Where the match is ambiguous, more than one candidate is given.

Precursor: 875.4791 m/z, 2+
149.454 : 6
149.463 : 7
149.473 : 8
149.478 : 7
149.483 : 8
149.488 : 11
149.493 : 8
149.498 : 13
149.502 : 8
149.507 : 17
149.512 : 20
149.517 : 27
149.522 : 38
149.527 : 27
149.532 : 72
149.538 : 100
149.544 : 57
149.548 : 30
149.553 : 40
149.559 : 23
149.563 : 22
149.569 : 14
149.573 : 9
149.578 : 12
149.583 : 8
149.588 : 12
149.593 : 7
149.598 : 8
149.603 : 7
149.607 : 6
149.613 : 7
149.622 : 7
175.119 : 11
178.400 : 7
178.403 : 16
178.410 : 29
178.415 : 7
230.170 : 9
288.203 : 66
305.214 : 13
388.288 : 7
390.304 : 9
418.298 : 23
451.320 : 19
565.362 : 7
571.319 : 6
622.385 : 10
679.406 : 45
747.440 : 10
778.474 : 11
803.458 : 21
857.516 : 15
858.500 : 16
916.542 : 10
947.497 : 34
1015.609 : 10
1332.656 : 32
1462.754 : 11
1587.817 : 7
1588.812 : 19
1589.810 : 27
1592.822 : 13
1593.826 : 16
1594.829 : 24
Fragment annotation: 175.119 -> y1 +R; 288.203 -> y2 +I; 947.497 -> y8; 1332.656 -> y13; 418.298 -> b1 +(tmtpro)-I; 803.458 -> b6; 916.542 -> b7 +L; 1015.609 -> b8 +V; 1462.754 -> b12; 390.304 -> a1; 305.214 -> cleaved tag
Top candidate: (tmtpro)-IGGGVDLVTAC(cam)DIR, 80%

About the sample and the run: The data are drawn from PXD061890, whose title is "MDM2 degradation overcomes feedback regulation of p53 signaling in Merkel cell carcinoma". The sample was sourced from Homo sapiens. Proteins were subjected to digestion with trypsin. Instrument: Orbitrap Fusion Lumos (fragmentation by HCD).